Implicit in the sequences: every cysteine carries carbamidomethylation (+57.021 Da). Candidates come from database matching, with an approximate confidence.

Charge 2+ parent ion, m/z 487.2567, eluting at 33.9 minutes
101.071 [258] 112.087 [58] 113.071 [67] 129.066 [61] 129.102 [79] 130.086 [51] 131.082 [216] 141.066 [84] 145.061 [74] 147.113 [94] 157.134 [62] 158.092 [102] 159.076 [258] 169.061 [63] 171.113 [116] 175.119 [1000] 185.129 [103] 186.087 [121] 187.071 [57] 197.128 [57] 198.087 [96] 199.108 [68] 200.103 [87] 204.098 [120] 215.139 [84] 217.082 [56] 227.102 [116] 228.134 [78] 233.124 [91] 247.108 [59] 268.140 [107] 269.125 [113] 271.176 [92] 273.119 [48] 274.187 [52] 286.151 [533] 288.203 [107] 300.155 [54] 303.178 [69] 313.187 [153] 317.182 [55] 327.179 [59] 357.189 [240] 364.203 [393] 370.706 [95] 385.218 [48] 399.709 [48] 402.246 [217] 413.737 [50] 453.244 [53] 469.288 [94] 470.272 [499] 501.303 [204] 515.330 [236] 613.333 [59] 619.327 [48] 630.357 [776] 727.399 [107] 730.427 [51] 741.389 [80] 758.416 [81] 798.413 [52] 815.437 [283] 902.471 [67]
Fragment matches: 175.119 (y1); 630.357 (y5); 815.437 (y7); 159.076 (b2); 101.071 (immonium Q); 515.330 (y4); 402.246 (y3); 131.082 (a2); 186.087 (internal-GQ); 288.203 (y2); 158.092 (y1-NH3); 198.087 (b3-H2O); 271.176 (y2-NH3); 141.066 (b2-H2O); 758.416 (y6); 741.389 (y6-NH3); 228.134 (internal-LN); 145.061 (internal-SG); 902.471 (y8); 613.333 (y5-NH3); 112.087 (immonium R-NH3); 798.413 (y7-NH3); 399.709 (y7-NH3++); 273.119 (internal-SGQ); 385.218 (y3-NH3)
First choice: ASGQN(+0.98)LNLR
Match probability: 0.99
Alternative assignments: none
Molecular formula: C39H68N14O15
Explained intensity: 50%
Bonds covered: 8 of 8
Neutral mass: 972.499 Da

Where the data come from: Biological source: Homo sapiens. The sample: material: saliva; clinical group: healthy; fraction: 7. Digestion protease: trypsin. The spectra were recorded with HCD fragmentation.